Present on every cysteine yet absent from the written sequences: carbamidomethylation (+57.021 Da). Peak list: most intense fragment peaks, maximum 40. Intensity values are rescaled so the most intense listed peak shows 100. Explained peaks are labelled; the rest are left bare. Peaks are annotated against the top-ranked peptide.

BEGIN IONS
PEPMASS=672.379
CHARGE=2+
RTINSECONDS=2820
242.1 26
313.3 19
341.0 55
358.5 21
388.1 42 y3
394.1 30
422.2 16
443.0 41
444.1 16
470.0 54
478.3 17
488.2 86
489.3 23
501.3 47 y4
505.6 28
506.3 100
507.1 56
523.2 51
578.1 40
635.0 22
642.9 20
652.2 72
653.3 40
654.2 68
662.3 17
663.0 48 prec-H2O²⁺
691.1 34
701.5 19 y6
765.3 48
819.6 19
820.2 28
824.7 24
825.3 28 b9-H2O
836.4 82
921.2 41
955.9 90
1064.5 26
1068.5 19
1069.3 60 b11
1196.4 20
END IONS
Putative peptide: [Acetyl]-ATAASQASLLLQK - very likely, 90%
Mods: acetylation on the N-terminus; Monoisotopic mass: 1342.7456 Da; Explained intensity: 15%; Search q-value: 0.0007; Protein match: E2 ubiquitin-conjugating enzyme (Os05g0460200, B9FJH9); Position in protein: 2-14; Taxon: Oryza sativa; Measured neutral mass: 1342.743 Da

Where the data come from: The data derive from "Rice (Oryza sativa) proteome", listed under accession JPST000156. organism=Oryza sativa. Proteolysis was carried out with trypsin. Spectra were acquired by CID fragmentation; the instrument was LTQ Orbitrap. Low-resolution MS/MS; allow 0.5 m/z on fragment masses.